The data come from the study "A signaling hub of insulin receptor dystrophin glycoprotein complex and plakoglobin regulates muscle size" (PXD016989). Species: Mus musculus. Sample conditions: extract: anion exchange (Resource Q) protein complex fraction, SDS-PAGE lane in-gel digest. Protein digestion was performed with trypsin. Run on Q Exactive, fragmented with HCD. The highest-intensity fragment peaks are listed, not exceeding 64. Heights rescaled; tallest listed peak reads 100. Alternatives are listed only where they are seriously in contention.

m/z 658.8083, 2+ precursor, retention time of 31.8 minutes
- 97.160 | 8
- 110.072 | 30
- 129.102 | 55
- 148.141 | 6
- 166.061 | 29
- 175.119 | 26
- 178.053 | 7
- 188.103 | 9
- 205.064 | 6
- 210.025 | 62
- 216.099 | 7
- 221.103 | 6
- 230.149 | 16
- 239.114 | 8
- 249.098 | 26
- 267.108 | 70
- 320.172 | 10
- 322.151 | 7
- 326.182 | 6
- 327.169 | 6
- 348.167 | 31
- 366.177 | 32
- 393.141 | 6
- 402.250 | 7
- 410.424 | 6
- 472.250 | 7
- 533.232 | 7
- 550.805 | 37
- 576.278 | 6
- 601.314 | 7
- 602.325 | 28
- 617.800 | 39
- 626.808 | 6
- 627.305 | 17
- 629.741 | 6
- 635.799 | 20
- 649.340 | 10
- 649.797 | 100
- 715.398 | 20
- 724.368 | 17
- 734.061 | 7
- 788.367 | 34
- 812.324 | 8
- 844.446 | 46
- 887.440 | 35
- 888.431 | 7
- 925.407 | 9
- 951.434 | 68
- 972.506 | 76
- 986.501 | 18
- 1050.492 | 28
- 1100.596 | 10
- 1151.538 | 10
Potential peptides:
- [Formyl]-HTVYSM[Oxidation]EHIR (leaning)
Fragment matches: y1 +R 175.119, y6 788.367, y7 +Y 951.434, y9++ +TV 576.278, b1 +[Formyl]-H 166.061, b2 +T 267.108, b3 +V 366.177, y6-CH4SO 724.368, y7-CH4SO 887.440, y8-CH4SO 986.501, b2-H2O 249.098, b3-H2O 348.167, a2 239.114, p-CH4SO++ 626.808, p-H2O++ 649.797, H immonium 110.072